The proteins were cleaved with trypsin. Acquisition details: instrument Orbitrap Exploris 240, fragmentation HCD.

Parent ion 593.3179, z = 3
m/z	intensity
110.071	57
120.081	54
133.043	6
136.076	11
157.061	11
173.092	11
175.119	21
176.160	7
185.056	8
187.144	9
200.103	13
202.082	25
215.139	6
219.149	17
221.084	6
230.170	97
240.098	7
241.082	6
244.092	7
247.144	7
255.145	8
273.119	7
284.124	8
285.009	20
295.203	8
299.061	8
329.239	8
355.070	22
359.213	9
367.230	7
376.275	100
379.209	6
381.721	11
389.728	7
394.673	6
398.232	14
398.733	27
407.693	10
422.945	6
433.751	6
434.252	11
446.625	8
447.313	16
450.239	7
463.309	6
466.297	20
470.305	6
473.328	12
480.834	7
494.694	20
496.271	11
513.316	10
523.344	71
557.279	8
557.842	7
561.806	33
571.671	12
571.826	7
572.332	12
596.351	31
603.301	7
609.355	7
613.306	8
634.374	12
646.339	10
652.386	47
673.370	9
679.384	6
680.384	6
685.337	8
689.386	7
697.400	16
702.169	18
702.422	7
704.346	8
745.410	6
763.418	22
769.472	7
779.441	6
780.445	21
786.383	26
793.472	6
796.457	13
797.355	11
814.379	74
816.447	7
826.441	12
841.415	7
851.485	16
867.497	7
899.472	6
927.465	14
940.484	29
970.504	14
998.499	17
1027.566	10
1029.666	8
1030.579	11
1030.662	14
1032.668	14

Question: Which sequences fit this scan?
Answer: SNAQRQEIAQEFK(+229.16)
Confidence: confident

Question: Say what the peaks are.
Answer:
imm F 120.081
b2-NH3 185.056
b2 202.082
whole tag 230.170
b3 273.119
y1 376.275
y4-H2O(2+) 381.721
b7(2+) 407.693
y2 523.344
b5 557.279
y3-H2O 634.374
y3 652.386
y9-H2O(2+) 680.384
b6 685.337
y9(2+) 689.386
y4-NH3 763.418
y4 780.445
a7 786.383
b7-NH3 797.355
b7 814.379
y5 851.485
a8 899.472
b8 927.465
a9 970.504
b9 998.499

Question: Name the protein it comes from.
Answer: Annexin A5 (Anxa5, P48036), residues 44 to 56.

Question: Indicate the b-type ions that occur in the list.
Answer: b2, b3, b5, b6, b7, b8 and b9.

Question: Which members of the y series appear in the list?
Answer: y1, y2, y3, y4, y5 and y9.

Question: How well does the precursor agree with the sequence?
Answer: The m/z calculates to 593.3180, so the error is -0.2 ppm.